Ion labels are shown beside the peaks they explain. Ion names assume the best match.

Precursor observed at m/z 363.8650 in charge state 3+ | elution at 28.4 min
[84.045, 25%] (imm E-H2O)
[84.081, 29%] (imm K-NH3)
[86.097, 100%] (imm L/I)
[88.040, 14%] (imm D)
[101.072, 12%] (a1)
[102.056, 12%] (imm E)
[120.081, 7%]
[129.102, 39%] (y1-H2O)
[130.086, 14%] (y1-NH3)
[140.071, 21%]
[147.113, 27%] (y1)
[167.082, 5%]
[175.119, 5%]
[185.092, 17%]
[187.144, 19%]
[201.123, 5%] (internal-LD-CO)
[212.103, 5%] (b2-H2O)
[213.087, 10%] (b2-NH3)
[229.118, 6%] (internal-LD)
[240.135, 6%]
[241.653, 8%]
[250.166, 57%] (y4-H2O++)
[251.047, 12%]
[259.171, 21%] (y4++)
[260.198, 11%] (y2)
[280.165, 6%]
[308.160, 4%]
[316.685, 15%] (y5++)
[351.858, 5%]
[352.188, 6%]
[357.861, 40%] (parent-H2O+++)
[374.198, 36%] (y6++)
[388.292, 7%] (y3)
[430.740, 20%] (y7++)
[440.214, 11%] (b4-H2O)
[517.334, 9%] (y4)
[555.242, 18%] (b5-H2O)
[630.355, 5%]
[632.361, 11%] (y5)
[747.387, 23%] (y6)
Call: QTLDDEKLK [confident, 99%]
Modified residues: none; Bond coverage: 7 of 8; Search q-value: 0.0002; Protein match: Uncharacterized protein (WBGene00304912, A0A8R1Z8F5); Position in protein: 552-560; Protein's organism: Pristionchus pacificus; Neutral mass: 1088.573 Da; Residues the ladder does not order: Q1-T2

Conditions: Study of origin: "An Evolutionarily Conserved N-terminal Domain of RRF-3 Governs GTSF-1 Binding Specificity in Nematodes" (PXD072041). Organisms in this study: Caenorhabditis briggsae and Pristionchus pacificus. Conditions of this sample: material: whole animals (gravid adults); genotype: wild type; treatment: IgG control (rabbit IgG); time: adult; extract: immunoprecipitation. The proteins were cleaved with trypsin. Instrument = Q Exactive Plus; fragmentation = HCD.